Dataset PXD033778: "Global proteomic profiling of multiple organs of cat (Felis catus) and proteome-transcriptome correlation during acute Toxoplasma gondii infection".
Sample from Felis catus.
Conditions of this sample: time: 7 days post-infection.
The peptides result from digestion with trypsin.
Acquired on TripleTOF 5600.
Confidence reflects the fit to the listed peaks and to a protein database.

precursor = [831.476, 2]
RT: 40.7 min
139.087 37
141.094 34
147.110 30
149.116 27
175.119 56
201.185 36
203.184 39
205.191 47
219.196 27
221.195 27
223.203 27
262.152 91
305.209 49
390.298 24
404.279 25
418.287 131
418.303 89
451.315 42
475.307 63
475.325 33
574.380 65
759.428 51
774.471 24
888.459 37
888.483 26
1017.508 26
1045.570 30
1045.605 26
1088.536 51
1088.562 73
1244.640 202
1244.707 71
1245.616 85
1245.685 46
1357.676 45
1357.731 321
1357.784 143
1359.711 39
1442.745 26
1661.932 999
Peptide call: (itraq8)-LGVAEEAALLESR
Estimated probability: 90%
Calculated mass: 1660.9303 Da
Bond coverage: 9 of 12
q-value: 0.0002
Protein's organism: Felis catus
Observed mass: 1660.937 Da
Peak labels:
175.119	y1
262.152	y2
390.298	a1
418.303	b1
475.325	b2
574.380	b3
759.428	y7
774.471	b5
888.483	y8
1017.508	y9
1045.570	b8
1088.562	y10
1244.640	y12
1661.932	precursor